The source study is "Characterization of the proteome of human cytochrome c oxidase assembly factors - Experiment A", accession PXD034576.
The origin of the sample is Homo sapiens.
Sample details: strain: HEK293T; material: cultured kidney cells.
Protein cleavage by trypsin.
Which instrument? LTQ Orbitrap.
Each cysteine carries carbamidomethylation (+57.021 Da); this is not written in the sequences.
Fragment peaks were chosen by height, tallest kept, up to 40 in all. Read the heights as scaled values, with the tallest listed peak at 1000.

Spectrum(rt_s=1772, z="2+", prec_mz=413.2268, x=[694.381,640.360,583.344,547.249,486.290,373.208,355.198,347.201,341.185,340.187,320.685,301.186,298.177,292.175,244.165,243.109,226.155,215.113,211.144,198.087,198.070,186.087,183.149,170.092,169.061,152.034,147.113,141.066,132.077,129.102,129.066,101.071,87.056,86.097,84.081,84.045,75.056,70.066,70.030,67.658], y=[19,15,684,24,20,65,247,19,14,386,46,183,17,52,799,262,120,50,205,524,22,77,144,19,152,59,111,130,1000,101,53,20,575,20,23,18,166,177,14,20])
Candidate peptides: {"QNPLEPK": 0.99}
Theoretical neutral mass: 824.4392 Da | Explained intensity: 61% | Backbone bonds with an ion: 5 of 6
Interpreted peaks: 70.07 (imm. P), 84.05 (imm. E-H2O), 84.08 (imm. K-NH3), 86.10 (imm. L/I), 87.06 (imm. N), 101.07 (a1), 129.10 (y1-H2O), 147.11 (y1), 183.15 (int. PL-CO), 211.14 (int. PL), 215.11 (a2), 226.16 (y2-H2O), 243.11 (b2), 244.17 (y2), 292.18 (y5²⁺), 340.19 (int. PLE), 355.20 (y3-H2O), 373.21 (y3), 486.29 (y4), 583.34 (y5)